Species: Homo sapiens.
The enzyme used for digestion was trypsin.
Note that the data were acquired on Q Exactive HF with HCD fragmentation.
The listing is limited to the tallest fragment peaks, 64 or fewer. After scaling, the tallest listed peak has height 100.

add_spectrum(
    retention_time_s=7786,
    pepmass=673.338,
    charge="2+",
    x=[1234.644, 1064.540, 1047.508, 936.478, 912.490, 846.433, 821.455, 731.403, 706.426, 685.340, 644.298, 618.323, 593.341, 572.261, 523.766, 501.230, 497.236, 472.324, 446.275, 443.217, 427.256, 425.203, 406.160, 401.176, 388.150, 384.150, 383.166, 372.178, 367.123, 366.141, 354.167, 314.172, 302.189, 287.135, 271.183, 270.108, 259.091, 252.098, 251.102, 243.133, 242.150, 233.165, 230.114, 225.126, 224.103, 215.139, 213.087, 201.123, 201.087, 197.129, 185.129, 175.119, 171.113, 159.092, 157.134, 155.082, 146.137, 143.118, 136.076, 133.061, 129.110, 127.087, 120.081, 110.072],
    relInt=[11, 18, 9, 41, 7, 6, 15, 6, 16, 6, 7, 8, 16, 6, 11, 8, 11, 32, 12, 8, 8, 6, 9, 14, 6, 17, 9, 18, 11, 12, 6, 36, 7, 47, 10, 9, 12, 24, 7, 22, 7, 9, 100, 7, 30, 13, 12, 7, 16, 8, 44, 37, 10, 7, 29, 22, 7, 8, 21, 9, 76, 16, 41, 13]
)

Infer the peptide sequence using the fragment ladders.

Neutral precursor mass: 1344.661 Da, from m/z 673.338 at charge 2+.

Reading the y ions from the C-terminus, with water plus a proton (19.018) as the start:
y1 133.061: +114.043 = N
y2 230.114: +97.053 = P
y3 287.135: +57.021 = G
y4 401.176: +114.041 = N
The whole peptide (MH+) lies 944.49 above the last y ion, matching an unread stretch

The b ions, taken from the N-terminus, build up from a proton (1.007):
b2 185.129: +184.122 = a gap consistent with A + L/I
b3 314.172: +129.043 = E
b4 427.256: +113.084 = L/I
b6 685.340: +258.084 = a gap consistent with E + E

Joining the ladders at b 685.340 and y 401.176: 260.16 = a gap consistent with F + L/I

So far the sequence reads [gap 184.122]EL[gap 258.084][gap 260.16]NGPN, with masses in place of the unread parts. Read L as L or I.

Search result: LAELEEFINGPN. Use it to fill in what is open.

184.122: LA, 184.121 by calculation
258.084: EE, 258.085 by calculation
260.16: FI, 260.152 by calculation
The peptide's calculated mass is 1344.656 Da.

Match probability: 99%
Identified fragments:
Imm-F 120.081
y1 133.061
a2 157.134
b2 185.129
y2-NH3 213.087
y2 230.114
y3-NH3 270.108
y3 287.135
b3 314.172
ELE-H2O internal 354.167
ELE internal 372.178
y4-H2O 383.166
y4-NH3 384.150
EEF-H2O internal 388.150
y4 401.176
EEF internal 406.160
b4 427.256
AELE internal 443.217
y5-NH3 497.236
y6-NH3 644.298
b6 685.340